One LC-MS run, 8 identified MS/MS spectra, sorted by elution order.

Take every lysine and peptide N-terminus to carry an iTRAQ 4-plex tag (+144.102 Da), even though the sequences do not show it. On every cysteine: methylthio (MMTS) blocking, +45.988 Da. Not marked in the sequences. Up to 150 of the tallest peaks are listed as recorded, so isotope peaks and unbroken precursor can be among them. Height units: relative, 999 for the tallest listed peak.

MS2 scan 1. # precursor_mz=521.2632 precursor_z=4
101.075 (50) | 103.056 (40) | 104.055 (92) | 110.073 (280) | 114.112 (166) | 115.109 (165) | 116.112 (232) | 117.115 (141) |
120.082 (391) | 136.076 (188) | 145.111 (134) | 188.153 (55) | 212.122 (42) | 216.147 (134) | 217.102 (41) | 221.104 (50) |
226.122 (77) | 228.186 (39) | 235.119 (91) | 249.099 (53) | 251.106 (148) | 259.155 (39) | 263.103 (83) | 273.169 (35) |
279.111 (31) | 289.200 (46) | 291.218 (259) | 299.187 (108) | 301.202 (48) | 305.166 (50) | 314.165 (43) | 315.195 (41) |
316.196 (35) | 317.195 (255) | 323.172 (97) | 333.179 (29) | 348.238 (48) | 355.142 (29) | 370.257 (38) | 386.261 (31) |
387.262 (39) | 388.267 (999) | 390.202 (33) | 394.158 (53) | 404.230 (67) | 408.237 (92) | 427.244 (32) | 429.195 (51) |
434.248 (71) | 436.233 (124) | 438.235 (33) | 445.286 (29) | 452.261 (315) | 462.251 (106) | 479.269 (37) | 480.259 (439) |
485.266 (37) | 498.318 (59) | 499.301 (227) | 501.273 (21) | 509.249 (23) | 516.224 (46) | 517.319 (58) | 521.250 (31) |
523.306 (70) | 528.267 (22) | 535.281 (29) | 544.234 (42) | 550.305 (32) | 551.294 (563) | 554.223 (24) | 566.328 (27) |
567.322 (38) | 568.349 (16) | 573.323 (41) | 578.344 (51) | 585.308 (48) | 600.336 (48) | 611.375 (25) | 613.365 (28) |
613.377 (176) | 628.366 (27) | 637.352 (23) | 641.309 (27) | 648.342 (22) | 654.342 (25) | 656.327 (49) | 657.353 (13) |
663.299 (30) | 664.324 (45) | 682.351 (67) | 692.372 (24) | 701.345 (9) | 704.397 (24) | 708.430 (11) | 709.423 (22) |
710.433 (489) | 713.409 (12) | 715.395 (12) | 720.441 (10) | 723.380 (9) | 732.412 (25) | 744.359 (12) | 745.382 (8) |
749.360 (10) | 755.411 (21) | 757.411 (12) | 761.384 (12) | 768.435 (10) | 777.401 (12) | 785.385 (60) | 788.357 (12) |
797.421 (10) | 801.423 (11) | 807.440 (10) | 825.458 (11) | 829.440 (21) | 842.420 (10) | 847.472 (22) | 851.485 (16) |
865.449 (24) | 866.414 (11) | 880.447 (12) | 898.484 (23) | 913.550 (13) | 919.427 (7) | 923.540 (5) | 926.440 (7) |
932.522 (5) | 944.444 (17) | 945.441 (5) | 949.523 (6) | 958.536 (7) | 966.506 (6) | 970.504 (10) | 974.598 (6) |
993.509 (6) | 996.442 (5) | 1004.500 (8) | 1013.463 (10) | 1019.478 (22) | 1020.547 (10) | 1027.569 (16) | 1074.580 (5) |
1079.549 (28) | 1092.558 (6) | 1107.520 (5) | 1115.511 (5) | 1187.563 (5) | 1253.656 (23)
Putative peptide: ATYAMFDYQHPPQPK
Conf.: 0.99
Next best: n/a
PTMs: only the fixed ones; Organism: Acidithiobacillus ferrooxidans
Labelled peaks: 104.055 Imm-M, 110.073 Imm-H, 114.112 reporter, 115.109 reporter, 116.112 reporter, 117.115 reporter, 120.082 Imm-F, 136.076 Imm-Y, 145.111 whole tag, 188.153 a1, 216.147 b1, 235.119 internal HP, 263.103 internal FD, 289.200 a2, 291.218 y1, 299.187 b2-H2O, 317.195 b2, 323.172 internal PPQ, 370.257 y2-H2O, 388.267 y2, 452.261 a3, 462.251 b3-H2O, 480.259 b3, 498.318 y3-H2O, 499.301 y3-NH3, 551.294 b4, 554.223 internal FDYQ, 613.377 y4, 664.324 b5-H2O, 710.433 y5, 926.440 b7-H2O, 944.444 b7, 945.441 b7 13C, 958.536 y7-NH3, 1253.656 y9

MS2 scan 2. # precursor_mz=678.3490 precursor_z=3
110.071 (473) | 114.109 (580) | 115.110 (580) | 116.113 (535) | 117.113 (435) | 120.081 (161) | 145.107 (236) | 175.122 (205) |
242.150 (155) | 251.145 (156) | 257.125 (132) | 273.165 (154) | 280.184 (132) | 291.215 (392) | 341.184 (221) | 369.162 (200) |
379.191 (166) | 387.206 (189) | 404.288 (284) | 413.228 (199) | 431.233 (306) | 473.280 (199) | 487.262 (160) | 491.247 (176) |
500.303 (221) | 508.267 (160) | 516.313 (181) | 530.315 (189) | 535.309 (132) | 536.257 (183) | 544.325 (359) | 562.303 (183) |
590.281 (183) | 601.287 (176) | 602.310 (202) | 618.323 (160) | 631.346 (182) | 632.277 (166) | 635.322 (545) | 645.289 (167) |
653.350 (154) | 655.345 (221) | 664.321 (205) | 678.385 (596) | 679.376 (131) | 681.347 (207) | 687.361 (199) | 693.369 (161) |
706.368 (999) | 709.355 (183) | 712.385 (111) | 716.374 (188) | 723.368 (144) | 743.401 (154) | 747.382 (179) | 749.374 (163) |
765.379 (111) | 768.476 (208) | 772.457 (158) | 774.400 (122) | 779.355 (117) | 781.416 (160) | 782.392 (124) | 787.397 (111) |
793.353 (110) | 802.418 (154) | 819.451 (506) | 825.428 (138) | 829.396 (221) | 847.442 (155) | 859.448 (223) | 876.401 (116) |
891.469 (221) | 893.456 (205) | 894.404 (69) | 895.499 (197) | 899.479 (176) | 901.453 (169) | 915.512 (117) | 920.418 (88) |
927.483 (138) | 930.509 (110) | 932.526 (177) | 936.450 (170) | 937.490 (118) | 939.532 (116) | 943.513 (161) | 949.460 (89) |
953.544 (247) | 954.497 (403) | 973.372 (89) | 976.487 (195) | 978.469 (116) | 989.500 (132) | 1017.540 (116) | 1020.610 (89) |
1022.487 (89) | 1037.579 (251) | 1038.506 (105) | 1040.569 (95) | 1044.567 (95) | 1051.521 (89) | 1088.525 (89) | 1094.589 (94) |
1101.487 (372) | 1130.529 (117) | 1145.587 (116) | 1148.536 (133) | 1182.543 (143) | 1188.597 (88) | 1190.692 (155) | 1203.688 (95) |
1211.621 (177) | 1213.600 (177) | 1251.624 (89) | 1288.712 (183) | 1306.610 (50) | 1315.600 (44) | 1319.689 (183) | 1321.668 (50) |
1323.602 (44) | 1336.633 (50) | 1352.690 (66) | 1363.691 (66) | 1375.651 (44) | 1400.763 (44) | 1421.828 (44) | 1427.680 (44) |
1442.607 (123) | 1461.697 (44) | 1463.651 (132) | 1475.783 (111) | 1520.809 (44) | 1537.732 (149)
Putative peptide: QGTLHTGDM(+15.99)LLAGAQFGR
Conf.: 0.99
Next best: n/a
PTMs: oxidation on M9; Organism: Acidithiobacillus ferrooxidans
Labelled peaks: 110.071 Imm-H, 114.109 reporter, 115.110 reporter, 116.113 reporter, 117.113 reporter, 120.081 Imm-F, 175.122 y1, 242.150 internal LAG, 257.125 internal GAQ, 273.165 b1, 413.228 b3-H2O, 431.233 b3, 544.325 b4, 635.322 y6, 655.345 b11-H2O 2+, 706.368 y7, 802.418 y8-NH3, 819.451 y8, 901.453 b16 2+, 915.512 y9-NH3, 932.526 y9, 936.450 b8-H2O, 1101.487 b9, 1251.624 y12

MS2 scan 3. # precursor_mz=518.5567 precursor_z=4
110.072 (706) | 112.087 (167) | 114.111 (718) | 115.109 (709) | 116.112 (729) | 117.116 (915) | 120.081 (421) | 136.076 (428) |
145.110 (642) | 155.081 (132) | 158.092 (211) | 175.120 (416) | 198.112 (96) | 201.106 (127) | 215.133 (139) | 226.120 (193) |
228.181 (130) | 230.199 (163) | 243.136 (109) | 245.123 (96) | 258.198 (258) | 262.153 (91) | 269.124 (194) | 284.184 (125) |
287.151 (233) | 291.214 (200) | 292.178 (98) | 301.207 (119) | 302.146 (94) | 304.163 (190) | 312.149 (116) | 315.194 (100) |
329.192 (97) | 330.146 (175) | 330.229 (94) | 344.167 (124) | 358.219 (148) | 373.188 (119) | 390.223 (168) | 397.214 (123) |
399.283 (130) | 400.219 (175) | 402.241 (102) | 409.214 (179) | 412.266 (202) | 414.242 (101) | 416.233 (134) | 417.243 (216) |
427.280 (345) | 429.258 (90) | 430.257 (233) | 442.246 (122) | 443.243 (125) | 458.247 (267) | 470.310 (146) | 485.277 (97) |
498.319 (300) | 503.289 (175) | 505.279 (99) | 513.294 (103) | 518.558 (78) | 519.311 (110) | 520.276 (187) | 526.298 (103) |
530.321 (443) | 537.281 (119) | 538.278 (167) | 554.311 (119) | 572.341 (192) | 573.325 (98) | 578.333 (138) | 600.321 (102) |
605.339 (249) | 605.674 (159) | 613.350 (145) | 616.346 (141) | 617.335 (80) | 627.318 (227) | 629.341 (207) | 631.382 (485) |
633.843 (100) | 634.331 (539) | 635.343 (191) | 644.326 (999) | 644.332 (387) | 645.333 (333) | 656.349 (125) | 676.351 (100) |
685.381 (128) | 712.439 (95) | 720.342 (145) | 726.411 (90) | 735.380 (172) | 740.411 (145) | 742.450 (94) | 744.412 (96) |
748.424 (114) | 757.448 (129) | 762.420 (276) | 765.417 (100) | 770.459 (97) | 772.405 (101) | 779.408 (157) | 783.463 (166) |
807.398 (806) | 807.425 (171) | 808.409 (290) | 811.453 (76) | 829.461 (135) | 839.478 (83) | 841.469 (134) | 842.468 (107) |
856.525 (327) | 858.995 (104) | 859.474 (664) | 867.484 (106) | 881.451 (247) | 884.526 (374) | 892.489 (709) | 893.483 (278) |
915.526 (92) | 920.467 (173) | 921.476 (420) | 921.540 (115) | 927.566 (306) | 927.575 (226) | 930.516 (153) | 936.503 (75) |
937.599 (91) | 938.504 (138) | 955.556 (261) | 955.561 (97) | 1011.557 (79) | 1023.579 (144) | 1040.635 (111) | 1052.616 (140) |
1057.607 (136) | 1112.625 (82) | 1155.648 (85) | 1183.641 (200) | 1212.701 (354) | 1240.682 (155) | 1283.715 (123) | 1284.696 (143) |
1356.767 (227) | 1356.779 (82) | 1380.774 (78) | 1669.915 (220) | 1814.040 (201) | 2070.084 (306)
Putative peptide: LPGFRPGKAPMTLIER
Conf.: 0.99
Next best: n/a
PTMs: only the fixed ones; Organism: Acidithiobacillus ferrooxidans
Labelled peaks: 112.087 Imm-R-NH3, 114.111 reporter, 115.109 reporter, 116.112 reporter, 117.116 reporter, 120.081 Imm-F, 145.110 whole tag, 158.092 y1-NH3, 175.120 y1, 230.199 a1, 258.198 b1, 304.163 y2, 358.219 b5 2+, 400.219 y3-NH3, 412.266 b3, 417.243 y3, 427.280 internal PGK, 498.319 internal PGKA, 518.558 prec 4+, 530.321 y4, 605.339 y15 3+, 605.674 y15 3+ 13C, 631.382 y5, 726.411 internal PGKAPM, 744.412 y6-H2O, 748.424 y12-NH3 2+, 762.420 y6, 841.469 y7-H2O, 842.468 y7-H2O 13C, 858.995 y14 2+, 859.474 y7, 884.526 b14 2+, 930.516 y8, 1356.767 y11, 1814.040 y15

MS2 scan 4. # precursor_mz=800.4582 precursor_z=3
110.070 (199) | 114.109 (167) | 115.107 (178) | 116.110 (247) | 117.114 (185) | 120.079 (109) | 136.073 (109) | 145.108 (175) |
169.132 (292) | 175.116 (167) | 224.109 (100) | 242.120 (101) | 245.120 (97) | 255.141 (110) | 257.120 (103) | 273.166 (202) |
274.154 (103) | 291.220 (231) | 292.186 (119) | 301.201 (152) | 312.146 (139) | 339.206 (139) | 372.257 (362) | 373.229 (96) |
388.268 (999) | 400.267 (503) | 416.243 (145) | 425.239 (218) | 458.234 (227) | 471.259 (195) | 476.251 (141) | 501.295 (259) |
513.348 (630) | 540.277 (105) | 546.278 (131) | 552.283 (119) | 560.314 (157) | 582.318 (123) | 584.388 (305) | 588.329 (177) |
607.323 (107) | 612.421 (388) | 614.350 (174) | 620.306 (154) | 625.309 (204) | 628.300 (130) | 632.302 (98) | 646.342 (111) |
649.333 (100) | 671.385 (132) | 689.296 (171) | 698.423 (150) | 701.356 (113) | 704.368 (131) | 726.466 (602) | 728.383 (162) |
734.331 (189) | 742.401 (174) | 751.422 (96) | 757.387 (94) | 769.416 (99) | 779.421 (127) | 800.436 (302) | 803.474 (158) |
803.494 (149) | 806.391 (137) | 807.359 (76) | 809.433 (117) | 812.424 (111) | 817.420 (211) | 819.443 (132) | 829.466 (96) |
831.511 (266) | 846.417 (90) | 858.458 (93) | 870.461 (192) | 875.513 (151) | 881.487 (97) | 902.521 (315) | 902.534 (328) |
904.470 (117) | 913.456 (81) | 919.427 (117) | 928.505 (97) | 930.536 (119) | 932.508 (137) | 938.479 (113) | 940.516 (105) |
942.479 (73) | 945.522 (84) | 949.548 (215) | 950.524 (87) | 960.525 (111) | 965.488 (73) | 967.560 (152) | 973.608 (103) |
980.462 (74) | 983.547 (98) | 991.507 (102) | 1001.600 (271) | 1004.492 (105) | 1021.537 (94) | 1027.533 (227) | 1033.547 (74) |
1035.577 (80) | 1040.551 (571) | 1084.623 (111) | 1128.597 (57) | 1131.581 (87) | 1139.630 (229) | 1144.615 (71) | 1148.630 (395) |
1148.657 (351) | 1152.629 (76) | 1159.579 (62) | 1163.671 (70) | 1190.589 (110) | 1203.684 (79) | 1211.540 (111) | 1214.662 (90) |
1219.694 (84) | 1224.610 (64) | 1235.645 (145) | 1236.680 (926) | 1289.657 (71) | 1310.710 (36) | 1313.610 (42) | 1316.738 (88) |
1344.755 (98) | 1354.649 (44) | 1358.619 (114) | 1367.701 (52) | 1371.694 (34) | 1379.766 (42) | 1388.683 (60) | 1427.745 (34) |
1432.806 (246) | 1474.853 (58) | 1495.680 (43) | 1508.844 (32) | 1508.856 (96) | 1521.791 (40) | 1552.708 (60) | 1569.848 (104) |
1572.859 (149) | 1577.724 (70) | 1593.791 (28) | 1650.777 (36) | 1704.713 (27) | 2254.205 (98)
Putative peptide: VGVLVNPGSPVPVGLQQGVWPR
Conf.: 0.99
Next best: n/a
PTMs: only the fixed ones; Organism: Acidithiobacillus ferrooxidans
Labelled peaks: 114.109 reporter, 115.107 reporter, 116.110 reporter, 117.114 reporter, 145.108 whole tag, 175.116 y1, 255.141 y2-NH3, 301.201 b2, 400.267 b3, 513.348 b4, 612.421 b5, 614.350 y5, 726.466 b6, 742.401 y6, 751.422 y14-H2O 2+, 870.461 y7, 949.548 b9-H2O, 950.524 b9-NH3, 967.560 b9, 983.547 y8, 1040.551 y9, 1139.630 y10, 1163.671 b11, 1236.680 y11, 1432.806 y13

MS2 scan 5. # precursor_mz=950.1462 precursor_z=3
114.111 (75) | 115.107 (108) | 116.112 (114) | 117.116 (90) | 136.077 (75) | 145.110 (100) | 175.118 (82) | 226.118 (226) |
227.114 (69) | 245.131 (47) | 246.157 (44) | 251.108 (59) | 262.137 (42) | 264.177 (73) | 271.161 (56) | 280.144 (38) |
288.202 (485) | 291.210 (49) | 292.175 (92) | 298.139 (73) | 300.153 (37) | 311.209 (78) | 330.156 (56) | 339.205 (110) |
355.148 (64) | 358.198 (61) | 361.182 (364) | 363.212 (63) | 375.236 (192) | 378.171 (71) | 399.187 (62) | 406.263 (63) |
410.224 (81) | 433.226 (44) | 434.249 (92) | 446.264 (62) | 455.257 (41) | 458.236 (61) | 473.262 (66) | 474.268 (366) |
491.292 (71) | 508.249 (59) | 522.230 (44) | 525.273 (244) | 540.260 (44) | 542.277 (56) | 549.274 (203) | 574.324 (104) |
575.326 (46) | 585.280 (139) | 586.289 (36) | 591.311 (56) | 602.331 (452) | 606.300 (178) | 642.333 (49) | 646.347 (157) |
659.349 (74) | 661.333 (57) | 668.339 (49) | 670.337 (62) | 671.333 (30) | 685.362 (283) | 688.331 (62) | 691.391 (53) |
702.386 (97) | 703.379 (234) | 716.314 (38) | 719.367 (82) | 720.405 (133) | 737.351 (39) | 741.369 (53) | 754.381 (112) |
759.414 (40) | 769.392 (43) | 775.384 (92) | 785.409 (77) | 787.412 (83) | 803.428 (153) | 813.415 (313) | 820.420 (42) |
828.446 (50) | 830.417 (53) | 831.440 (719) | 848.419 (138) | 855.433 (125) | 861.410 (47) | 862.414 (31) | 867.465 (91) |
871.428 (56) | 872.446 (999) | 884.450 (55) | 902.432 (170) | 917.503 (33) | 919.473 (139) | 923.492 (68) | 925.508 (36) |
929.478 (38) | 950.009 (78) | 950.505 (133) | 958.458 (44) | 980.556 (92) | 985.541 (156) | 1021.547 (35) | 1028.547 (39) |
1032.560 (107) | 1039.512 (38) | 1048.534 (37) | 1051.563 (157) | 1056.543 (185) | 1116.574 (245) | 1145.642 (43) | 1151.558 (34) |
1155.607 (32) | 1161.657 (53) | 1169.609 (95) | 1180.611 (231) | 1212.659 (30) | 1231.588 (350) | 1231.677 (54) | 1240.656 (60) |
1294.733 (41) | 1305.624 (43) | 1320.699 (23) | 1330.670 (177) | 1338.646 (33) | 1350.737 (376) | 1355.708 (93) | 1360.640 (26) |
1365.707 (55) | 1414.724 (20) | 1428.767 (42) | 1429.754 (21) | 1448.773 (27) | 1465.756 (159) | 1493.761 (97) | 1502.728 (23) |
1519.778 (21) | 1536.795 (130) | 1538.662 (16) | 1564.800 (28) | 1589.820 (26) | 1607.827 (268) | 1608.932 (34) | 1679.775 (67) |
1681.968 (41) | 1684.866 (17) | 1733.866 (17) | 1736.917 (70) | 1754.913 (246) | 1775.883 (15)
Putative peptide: TDIQTQPQIADYVDMLPEATADLR
Conf.: 0.99
Next best: n/a
PTMs: only the fixed ones; Organism: Acidithiobacillus ferrooxidans
Labelled peaks: 114.111 reporter, 115.107 reporter, 116.112 reporter, 117.116 reporter, 136.077 Imm-Y, 145.110 whole tag, 175.118 y1, 226.118 internal QP, 245.131 internal ML, 246.157 b1, 288.202 y2, 298.139 internal PEA, 300.153 internal IAD, 339.205 internal PQI, 361.182 b2, 399.187 internal PEAT, 446.264 a3, 474.268 b3, 602.331 b4, 646.347 y6, 685.362 b5-H2O, 688.331 internal PQIADY, 703.379 b5, 775.384 y7, 813.415 b6-H2O, 831.440 b6, 855.433 y8-NH3, 872.446 y8, 985.541 y9, 1028.547 a8, 1039.512 b8-NH3, 1056.543 b8, 1116.574 y10, 1169.609 b9, 1231.588 y11, 1240.656 b10, 1330.670 y12, 1338.646 b11-NH3, 1355.708 b11, 1679.775 y15, 1775.883 y16-NH3

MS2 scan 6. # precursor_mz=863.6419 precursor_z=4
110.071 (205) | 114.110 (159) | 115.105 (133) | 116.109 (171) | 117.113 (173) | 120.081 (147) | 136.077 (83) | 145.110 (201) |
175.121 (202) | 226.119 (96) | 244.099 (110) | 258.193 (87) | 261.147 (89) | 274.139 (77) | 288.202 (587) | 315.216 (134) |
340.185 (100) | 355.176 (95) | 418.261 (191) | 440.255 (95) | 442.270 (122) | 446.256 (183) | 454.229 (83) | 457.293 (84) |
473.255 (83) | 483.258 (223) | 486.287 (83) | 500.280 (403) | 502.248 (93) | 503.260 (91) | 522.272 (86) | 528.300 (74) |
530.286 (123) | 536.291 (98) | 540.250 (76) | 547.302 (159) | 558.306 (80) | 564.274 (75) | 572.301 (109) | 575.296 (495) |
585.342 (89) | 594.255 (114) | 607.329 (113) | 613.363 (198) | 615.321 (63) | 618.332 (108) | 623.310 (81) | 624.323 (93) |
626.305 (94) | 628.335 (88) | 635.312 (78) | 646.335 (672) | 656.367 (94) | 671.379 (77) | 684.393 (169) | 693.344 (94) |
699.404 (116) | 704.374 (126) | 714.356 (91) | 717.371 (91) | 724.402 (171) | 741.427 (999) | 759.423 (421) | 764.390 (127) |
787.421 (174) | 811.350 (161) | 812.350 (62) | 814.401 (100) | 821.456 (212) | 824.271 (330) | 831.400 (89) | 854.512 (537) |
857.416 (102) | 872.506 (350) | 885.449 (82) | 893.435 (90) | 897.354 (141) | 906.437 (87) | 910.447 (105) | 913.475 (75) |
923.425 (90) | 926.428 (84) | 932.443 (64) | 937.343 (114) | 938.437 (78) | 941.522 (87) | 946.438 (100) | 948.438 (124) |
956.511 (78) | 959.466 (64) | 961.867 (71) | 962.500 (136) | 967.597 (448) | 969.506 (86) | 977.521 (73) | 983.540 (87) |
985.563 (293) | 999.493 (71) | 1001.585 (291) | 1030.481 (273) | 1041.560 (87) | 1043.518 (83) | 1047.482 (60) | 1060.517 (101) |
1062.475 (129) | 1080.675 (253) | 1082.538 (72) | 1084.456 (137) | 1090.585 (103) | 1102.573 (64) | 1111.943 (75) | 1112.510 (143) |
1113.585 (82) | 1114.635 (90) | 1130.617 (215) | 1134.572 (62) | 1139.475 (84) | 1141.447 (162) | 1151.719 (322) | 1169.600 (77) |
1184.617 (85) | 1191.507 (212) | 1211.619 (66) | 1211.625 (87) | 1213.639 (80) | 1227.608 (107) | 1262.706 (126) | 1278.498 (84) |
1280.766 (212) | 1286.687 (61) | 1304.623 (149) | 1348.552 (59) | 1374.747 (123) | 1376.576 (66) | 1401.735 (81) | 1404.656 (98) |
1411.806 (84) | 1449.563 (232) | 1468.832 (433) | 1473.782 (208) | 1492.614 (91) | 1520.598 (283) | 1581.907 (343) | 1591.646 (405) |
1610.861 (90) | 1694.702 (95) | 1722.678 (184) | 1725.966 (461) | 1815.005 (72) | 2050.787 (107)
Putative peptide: CGNEDDIFGHGGGAAMAEQDGVEFLGAIPLDR
Conf.: 0.98
Next best: n/a
PTMs: only the fixed ones
Labelled peaks: 110.071 Imm-H, 114.110 reporter, 115.105 reporter, 116.109 reporter, 117.113 reporter, 120.081 Imm-F, 145.110 whole tag, 175.121 y1, 483.258 y4-NH3, 500.280 y4, 613.363 y5, 684.393 y6, 724.402 y7-NH3, 741.427 y7, 824.271 b6, 854.512 y8, 897.354 b17 2+, 937.343 b7, 961.867 b18 2+, 1001.585 y9, 1111.943 b21 2+, 1113.585 y10-NH3, 1130.617 y10, 1141.447 b9, 1278.498 b10, 1286.687 y12, 1401.735 y13, 1449.563 b13, 1492.614 a14, 1520.598 b14, 1591.646 b15, 1722.678 b16, 2050.787 b19
Looks chimeric with: LGMEAIIIPQLDIR, 2+, precursor 863.51. Ions: 288.202 y2, 315.216 b2, 446.256 b3, 575.296 b4, 646.335 b5, 759.423 b6, 872.506 b7, 967.597 y8, 1080.675 y9, 1151.719 y10

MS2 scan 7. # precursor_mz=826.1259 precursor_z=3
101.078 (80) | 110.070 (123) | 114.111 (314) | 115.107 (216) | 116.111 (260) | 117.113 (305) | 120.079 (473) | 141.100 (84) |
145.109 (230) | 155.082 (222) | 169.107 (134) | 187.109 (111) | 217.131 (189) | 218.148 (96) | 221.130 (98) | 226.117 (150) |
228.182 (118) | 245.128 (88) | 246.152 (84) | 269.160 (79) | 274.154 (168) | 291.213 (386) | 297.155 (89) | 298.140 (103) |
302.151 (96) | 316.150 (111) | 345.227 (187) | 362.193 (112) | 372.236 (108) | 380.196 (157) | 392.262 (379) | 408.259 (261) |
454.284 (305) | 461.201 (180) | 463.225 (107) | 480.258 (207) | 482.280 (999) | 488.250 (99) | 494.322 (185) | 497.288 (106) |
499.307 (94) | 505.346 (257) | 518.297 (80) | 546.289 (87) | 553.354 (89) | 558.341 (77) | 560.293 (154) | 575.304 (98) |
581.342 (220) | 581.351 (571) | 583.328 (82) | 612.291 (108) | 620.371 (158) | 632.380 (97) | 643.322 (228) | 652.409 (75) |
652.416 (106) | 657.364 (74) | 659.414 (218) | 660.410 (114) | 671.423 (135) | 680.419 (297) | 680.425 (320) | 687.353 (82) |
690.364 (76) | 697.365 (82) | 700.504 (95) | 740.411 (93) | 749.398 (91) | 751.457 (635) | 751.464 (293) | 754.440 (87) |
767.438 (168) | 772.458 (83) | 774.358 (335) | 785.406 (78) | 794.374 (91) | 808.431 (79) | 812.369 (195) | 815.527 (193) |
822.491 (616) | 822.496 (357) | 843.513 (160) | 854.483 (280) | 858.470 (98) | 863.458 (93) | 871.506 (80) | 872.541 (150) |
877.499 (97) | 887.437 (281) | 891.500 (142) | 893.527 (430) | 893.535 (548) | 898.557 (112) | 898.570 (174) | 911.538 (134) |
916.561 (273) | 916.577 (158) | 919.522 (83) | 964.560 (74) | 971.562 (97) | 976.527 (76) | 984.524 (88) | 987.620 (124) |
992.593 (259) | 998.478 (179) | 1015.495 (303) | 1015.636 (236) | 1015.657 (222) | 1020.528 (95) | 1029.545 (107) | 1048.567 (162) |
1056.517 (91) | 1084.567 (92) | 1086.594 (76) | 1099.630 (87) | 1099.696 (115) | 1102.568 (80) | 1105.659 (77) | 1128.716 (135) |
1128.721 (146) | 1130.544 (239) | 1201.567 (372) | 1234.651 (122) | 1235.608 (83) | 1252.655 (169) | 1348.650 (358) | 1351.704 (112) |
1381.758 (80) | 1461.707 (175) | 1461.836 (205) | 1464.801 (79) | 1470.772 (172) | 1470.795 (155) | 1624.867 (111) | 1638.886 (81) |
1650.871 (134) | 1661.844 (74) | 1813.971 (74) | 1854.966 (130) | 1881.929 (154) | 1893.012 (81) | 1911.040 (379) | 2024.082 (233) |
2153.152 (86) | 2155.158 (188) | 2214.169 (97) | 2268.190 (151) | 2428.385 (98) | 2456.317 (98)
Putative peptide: LGIKDTVIFADQLMYTGFR
Conf.: 0.99
Next best: n/a
PTMs: only the fixed ones; Organism: Acidithiobacillus ferrooxidans
Labelled peaks: 114.111 reporter, 115.107 reporter, 116.111 reporter, 117.113 reporter, 120.079 Imm-F, 145.109 whole tag, 298.140 internal DTV-H2O, 316.150 internal DTV, 408.259 b5 2+, 463.225 y4-NH3, 480.258 y4, 499.307 b7-H2O 2+, 643.322 y5, 700.504 b4, 774.358 y6, 815.527 b5, 887.437 y7, 898.557 b6-H2O, 916.577 b6, 998.478 y8-NH3, 1015.495 y8, 1015.636 b7, 1128.721 b8, 1130.544 y9, 1201.567 y10, 1348.650 y11, 1461.707 y12, 1461.836 b11, 1661.844 y14, 2155.158 b17

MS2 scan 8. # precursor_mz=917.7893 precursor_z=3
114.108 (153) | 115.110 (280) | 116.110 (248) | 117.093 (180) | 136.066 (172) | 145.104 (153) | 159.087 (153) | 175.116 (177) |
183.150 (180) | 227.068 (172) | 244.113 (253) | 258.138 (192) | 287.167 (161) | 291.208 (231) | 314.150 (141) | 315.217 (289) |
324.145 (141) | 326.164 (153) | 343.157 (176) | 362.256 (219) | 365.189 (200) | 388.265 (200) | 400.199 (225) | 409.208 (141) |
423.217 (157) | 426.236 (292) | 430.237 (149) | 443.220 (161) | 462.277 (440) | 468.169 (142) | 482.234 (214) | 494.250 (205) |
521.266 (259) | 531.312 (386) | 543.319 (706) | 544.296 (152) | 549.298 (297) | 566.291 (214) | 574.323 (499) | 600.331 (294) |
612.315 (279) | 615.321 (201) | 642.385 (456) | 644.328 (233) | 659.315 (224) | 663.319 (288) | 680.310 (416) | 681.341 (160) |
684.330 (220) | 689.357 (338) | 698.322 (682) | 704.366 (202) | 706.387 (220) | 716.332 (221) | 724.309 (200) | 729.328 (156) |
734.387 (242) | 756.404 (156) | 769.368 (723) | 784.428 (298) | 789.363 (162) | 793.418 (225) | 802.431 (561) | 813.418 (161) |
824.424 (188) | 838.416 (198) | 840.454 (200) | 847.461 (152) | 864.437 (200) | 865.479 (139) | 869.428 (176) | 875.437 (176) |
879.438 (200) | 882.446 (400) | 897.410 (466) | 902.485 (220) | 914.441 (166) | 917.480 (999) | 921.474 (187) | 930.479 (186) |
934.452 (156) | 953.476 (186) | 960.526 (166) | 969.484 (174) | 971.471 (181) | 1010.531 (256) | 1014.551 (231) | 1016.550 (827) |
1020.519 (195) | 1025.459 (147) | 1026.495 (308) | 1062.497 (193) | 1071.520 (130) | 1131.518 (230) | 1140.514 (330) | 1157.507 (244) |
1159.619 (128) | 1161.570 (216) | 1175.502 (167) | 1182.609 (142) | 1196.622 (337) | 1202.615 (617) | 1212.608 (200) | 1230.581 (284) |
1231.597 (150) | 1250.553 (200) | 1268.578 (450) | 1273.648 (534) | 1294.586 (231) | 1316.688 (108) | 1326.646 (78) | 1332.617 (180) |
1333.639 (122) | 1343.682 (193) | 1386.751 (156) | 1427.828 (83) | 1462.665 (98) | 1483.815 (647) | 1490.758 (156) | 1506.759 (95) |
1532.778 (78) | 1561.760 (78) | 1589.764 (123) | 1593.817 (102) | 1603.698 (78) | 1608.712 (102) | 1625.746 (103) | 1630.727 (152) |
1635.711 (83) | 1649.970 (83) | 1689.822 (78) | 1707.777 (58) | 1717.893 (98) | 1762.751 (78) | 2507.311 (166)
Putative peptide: AVFSCAQQDQPLAWVDLDNLTAR
Conf.: 0.99
Next best: n/a
PTMs: only the fixed ones
Labelled peaks: 114.108 reporter, 115.110 reporter, 116.110 reporter, 175.116 y1, 315.217 b2, 462.277 b3, 531.312 b4-H2O, 574.323 y5, 680.310 b5-H2O, 689.357 y6, 698.322 b5, 784.428 y7-H2O, 802.431 y7, 897.410 b7, 1016.550 y9, 1025.459 b8, 1140.514 b9, 1202.615 y10, 1250.553 b10-H2O, 1268.578 y22 2+, 1273.648 y11, 1386.751 y12, 1483.815 y13, 1593.817 y14-H2O

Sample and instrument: The specimen is from Acidithiobacillus ferrooxidans ATCC 53993. Experimental condition: strain: ATCC 53993; material: cells; itraq mix: control (114), adapted to 100 mM CdSO4 (115), 60 min shock in 75 mM CdSO4 (116). Proteins were proteolysed with trypsin. Measured on TripleTOF 5600.